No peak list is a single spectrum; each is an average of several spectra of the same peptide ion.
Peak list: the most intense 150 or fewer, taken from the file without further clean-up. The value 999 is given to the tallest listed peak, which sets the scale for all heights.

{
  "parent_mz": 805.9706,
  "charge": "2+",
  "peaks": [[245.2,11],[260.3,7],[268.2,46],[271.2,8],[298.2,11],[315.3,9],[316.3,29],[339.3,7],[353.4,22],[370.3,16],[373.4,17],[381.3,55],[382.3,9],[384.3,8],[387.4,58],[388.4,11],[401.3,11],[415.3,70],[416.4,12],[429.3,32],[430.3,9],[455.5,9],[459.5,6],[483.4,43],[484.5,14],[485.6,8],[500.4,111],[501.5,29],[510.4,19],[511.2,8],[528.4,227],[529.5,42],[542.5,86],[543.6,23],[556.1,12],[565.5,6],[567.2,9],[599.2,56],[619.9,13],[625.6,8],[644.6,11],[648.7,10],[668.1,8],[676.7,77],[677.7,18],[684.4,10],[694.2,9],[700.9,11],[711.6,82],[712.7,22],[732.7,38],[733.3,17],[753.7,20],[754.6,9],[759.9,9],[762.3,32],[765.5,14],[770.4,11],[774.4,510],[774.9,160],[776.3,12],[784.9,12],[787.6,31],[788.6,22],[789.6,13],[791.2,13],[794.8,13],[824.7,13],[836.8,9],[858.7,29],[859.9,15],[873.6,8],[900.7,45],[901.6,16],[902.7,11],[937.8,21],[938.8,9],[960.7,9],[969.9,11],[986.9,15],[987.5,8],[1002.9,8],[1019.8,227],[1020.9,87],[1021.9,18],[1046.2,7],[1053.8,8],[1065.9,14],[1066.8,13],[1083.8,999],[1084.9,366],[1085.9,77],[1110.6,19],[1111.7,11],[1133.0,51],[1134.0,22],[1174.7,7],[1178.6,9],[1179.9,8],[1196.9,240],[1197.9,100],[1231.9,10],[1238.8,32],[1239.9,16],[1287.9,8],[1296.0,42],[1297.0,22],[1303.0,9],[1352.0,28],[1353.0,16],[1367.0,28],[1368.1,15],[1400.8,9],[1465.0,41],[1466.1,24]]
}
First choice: FPAVLPQM(+15.99)PLQLIK
Assignment confidence: 0.99
Theoretical neutral mass: 1609.9266 Da
Intensity explained: 57%
Bonds covered: 10 of 13
From protein: Vitellogenin-2 (VTG2, P02845)
Order taken from the database: P6-Q7, P9-Q11
Labelled peaks:
711.6	y(6)
858.7	y(7)
1083.8	y(9)
542.5	y(9)++
1196.9	y(10)
599.2	y(10)++
1296.0	y(11)
1367.0	y(12)
732.7	y(13)++
316.3	b(3)
415.3	b(4)
528.4	b(5)
900.7	b(8)
1238.8	b(11)
1352.0	b(12)
1465.0	b(13)
483.4	y(4)-H2O
387.4	a(4)
500.4	a(5)
416.4	b(4) M+1
529.5	b(5) M+1
712.7	y(6) M+1
901.6	b(8) M+1
1084.9	y(9) M+1
1197.9	y(10) M+1
1239.9	b(11) M+1
1297.0	y(11) M+1
1353.0	b(12) M+1
1368.1	y(12) M+1
1466.1	b(13) M+1

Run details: Source species: Gallus gallus. The spectra were recorded with CID fragmentation. Fragment m/z values are accurate only to about 0.5.